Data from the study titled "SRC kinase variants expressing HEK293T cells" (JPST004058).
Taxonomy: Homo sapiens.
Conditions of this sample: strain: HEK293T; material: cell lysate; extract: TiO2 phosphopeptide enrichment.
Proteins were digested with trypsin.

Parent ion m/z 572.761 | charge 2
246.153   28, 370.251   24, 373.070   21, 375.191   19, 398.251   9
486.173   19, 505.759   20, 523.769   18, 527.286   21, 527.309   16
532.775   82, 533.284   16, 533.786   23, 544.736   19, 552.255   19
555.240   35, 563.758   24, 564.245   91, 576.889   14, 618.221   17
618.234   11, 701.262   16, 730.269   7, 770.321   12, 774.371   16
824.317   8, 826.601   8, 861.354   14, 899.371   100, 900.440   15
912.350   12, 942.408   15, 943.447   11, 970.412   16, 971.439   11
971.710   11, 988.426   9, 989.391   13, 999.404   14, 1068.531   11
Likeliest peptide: RQLEY[Phospho]EAR
Confidence: 0.99
Cleavages seen: 6 of 7
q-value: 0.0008
Protein: Adenomatous polyposis coli protein (APC, P25054)
Taxon: Homo sapiens
Precursor neutral mass: 1143.507 Da
Order not fixed by the main ion series: Q2-L3
Peaks accounted for: 246.15 [y2], 370.25 [a3], 375.19 [y3], 398.25 [b3], 523.77 [prec-H3PO4++], 527.29 [b4], 563.76 [prec-H2O++], 564.25 [prec-NH3++], 618.23 [y4], 770.32 [b5], 899.37 [b6], 942.41 [a7], 970.41 [b7], 988.43 [y7]